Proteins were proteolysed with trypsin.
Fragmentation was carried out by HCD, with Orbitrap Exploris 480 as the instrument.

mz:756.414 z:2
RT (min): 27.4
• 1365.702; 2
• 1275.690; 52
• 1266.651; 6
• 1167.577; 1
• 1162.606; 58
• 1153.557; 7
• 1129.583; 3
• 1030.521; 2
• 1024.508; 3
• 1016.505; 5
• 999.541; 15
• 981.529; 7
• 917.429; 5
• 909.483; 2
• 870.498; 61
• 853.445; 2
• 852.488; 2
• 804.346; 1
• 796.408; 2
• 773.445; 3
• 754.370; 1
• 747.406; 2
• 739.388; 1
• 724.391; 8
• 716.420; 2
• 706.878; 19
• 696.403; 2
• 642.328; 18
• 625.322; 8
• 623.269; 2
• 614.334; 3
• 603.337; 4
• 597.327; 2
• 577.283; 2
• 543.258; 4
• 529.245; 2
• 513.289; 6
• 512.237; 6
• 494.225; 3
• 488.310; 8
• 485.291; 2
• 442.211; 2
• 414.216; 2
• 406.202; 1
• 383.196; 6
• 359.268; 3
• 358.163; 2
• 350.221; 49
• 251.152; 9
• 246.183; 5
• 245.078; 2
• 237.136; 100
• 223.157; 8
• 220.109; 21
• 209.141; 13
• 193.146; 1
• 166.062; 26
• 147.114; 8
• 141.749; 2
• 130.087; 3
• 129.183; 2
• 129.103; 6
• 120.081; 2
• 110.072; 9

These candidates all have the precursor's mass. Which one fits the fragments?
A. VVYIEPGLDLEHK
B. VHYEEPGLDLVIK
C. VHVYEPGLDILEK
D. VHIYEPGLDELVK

D - VHIYEPGLDELVK. Matched ions (b and y): 3 for A, 9 for B, 5 for C and 24 for D.

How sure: near certain, 99%
Peak assignments: 237.14 [b2], 870.50 [y8], 1162.61 [y10], 1275.69 [y11], 350.22 [b3], 706.88 [y12^2], 642.33 [b5], 999.54 [y9], 209.14 [a2], 110.07 [Imm-H], 251.15 [int(HI)], 625.32 [int(PGLDEL)], 488.31 [y4], 147.11 [y1], 223.16 [int(HI-CO)], 1153.56 [b10], 981.53 [y9-H2O], 513.29 [b4], 129.10 [y1-H2O], 383.20 [int(PGLD)], 512.24 [int(PGLDE)], 1266.65 [b11], 246.18 [y2], 543.26 [int(HIYE)], 603.34 [y5], 614.33 [a5], 359.27 [y3], 130.09 [y1-NH3], 1024.51 [b9], 773.45 [y7], 852.49 [y8-H2O], 1365.70 [b12], 909.48 [b8], 485.29 [a4], 414.22 [int(HIY)], 358.16 [int(LDE)], 716.42 [y6], 245.08 [int(DE)], 577.28 [b10^2], 796.41 [b7], 747.41 [precursor-H2O^2], 406.20 [int(IYE)], 739.39 [b6]